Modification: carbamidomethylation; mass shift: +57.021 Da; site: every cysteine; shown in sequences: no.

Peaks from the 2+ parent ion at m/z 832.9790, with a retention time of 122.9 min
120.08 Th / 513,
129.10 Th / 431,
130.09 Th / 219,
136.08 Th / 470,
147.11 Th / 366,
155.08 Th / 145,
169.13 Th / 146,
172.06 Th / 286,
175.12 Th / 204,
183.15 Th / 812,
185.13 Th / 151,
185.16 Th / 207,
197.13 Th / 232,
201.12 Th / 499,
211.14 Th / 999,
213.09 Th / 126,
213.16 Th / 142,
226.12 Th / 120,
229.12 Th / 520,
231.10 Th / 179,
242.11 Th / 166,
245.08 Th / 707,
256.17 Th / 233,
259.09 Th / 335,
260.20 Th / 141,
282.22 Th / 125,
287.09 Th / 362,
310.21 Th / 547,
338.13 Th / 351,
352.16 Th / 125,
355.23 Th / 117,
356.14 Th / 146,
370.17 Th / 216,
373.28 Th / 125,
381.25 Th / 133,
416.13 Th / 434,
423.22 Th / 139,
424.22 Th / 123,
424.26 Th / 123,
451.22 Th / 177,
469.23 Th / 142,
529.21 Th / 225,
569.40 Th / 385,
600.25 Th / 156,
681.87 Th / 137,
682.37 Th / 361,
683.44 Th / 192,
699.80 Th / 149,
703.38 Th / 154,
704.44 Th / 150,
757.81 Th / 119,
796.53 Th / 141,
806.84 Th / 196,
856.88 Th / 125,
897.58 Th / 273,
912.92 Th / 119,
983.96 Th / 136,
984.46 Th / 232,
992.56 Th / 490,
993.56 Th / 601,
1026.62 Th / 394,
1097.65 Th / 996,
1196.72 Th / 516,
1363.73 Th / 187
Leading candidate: EEPLVAETINPVLIK
Reliability: 99%
Mods: none
Calculated mass: 1663.9396 Da
Matched intensity: 35%
Cleavages seen: 12 of 14
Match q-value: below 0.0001
Precursor neutral mass: 1663.943 Da
Order taken from the database: P11-V12
Peak assignments:
ion	m/z
y1	147.11
y2	260.20
y3	373.28
y5	569.40
y6	683.44
y7	796.53
y8	897.58
y9	1026.62
y10	1097.65
y11	1196.72
b2	259.09
b3	356.14
b4	469.23
y1-H2O	129.10
y1-NH3	130.09
b3-H2O	338.13
b4-H2O	451.22
a2	231.10
int PLV	310.21
int PLVA	381.25
int INPV	424.26

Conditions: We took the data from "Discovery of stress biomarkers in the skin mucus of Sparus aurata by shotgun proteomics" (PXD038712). Organism of origin: Sparus aurata. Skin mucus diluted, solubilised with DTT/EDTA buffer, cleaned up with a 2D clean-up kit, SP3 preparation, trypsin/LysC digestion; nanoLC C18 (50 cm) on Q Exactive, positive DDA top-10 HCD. Conditions of this sample: material: skin mucus; treatment: hypoxia. Digested with trypsin. Instrument for these spectra: Q Exactive.